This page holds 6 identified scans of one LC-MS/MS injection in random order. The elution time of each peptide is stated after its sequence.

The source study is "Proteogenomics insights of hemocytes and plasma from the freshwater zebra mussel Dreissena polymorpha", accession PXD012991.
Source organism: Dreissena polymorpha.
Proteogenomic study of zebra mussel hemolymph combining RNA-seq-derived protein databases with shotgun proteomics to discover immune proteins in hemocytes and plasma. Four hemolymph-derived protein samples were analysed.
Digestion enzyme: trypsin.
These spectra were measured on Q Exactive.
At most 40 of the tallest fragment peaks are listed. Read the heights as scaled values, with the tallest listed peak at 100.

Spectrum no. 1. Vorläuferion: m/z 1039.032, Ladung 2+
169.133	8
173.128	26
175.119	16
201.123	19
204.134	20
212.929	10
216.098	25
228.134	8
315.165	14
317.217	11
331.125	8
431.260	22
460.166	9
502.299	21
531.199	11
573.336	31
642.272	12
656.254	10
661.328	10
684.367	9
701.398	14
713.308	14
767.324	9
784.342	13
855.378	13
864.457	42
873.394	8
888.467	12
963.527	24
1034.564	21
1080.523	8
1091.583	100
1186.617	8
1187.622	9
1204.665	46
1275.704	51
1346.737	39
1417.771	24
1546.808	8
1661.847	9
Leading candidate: SINTDEAAALGAVYQAANLGK
Probability: 0.99
Peak labels: a2 = 173.13; b2 = 201.12; y2 = 204.13; int(NT) = 216.10; int(IN) = 228.13; b3 = 315.17; y3 = 317.22; int(NTD) = 331.13; y4 = 431.26; int(NTDE) = 460.17; y5 = 502.30; y6 = 573.34; b6-H2O = 642.27; y7-NH3 = 684.37; y7 = 701.40; b7-H2O = 713.31; b8-H2O = 784.34; b9-H2O = 855.38; y8 = 864.46; b9 = 873.39; y9 = 963.53; y10 = 1034.56; y11 = 1091.58; y12 = 1204.67; y13 = 1275.70; y14 = 1346.74; y15 = 1417.77; y16 = 1546.81; y17 = 1661.85
Eluted at 79.1 min

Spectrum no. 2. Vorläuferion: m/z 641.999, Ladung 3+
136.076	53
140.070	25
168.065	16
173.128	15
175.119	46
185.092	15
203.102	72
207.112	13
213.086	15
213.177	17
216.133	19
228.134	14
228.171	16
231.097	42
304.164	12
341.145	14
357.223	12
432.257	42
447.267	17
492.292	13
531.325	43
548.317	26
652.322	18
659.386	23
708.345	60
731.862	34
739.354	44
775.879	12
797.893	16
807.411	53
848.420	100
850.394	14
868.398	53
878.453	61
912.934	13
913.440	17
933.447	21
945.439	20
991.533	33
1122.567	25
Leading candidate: VKFSPDGAMLAVC[Carbamidomethyl]TGSKR
Probability: 0.99
Peak labels: y1 = 175.12; b2 = 228.17; int(PDGA) = 341.15; b3-H2O = 357.22; y4 = 447.27; y5 = 548.32; y6 = 708.35; y14 2+ = 731.86; b14 2+ = 739.35; y7 = 807.41; y8 = 878.45; b9 = 933.45; y9 = 991.53; y10 = 1122.57
Eluted at 47.9 min

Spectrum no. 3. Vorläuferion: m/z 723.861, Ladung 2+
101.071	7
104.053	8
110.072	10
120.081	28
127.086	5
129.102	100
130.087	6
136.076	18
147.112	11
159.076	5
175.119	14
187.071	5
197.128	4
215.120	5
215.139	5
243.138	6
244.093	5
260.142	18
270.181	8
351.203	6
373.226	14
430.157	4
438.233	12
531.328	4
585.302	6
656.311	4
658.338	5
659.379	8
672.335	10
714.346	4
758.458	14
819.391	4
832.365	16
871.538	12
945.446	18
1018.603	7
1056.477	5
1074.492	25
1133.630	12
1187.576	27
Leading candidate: MKIELC[Carbamidomethyl]SFSGFK
Probability: 0.99
Peak labels: imm M = 104.05; imm F = 120.08; y1-H2O = 129.10; y1-NH3 = 130.09; y1 = 147.11; b2 = 260.14; y3 = 351.20; b3 = 373.23; y4 = 438.23; y5 = 585.30; y11 2+ = 658.34; y6 = 672.34; y7 = 832.37; y8 = 945.45; y9-H2O = 1056.48; y9 = 1074.49; y10 = 1187.58
Eluted at 63.5 min

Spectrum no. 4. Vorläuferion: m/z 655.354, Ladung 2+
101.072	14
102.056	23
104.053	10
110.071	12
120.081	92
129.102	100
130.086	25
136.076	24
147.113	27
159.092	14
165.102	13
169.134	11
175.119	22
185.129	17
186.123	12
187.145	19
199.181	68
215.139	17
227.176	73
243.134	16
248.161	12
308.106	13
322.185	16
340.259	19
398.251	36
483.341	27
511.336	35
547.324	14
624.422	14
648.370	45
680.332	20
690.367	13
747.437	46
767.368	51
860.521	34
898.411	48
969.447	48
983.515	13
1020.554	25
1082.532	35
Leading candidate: AAFC[Carbamidomethyl]LVTSALTR
Probability: 0.90
Peak labels: imm F = 120.08; y1 = 175.12; y5 = 547.32; y6 = 648.37; y7 = 747.44; y8 = 860.52; y9 = 1020.55
Probable co-eluting peptide: LLLAMSSAAEFR (2+, m/z 654.85): b2 = 227.18; b3 = 340.26; y7 = 767.37; y8 = 898.41; y9 = 969.45; y10 = 1082.53
Eluted at 71.0 min

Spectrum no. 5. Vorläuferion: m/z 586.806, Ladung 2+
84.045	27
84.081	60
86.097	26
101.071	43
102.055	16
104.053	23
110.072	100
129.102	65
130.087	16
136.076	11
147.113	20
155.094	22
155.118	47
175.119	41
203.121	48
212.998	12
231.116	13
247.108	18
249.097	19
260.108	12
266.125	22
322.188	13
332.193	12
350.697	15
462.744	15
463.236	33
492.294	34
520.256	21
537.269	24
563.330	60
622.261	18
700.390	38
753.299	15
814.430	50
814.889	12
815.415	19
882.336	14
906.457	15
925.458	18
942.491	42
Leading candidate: VMQNHAAVFR
Probability: 0.99
Peak labels: imm Q-NH3 = 84.05; imm Q = 101.07; imm M = 104.05; imm H = 110.07; y1 = 175.12; a2 = 203.12; b2 = 231.12; int(MQ) = 260.11; y2 = 322.19; y6 2+ = 350.70; y8-NH3 2+ = 463.24; y4 = 492.29; y9 2+ = 537.27; y5 = 563.33; y6 = 700.39; y7 = 814.43; y8-NH3 = 925.46; y8 = 942.49
Eluted at 25.7 min

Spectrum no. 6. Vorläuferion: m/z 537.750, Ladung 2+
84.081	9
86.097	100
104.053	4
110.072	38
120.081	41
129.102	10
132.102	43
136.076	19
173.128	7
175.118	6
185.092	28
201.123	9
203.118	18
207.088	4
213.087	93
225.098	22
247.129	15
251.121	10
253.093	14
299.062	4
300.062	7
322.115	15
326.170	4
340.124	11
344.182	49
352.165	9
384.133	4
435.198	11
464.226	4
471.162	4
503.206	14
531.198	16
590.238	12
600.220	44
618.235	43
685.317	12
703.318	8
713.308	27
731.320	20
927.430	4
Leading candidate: FMDHSIPDL
Probability: 0.99
Peak labels: imm L/I = 86.10; imm M = 104.05; imm H = 110.07; imm F = 120.08; y1 = 132.10; int(SI-CO) = 173.13; int(PD-CO) = 185.09; int(SI) = 201.12; int(HS-H2O) = 207.09; int(PD) = 213.09; int(HS) = 225.10; y2 = 247.13; a2 = 251.12; int(DH) = 253.09; int(DHS-H2O) = 322.12; y3-H2O = 326.17; int(DHS) = 340.12; y3 = 344.18; int(MDH) = 384.13; a4 = 503.21; b4 = 531.20; a5 = 590.24; b5-H2O = 600.22; b5 = 618.24; b6-H2O = 713.31; b6 = 731.32; y8 = 927.43
Eluted at 66.2 min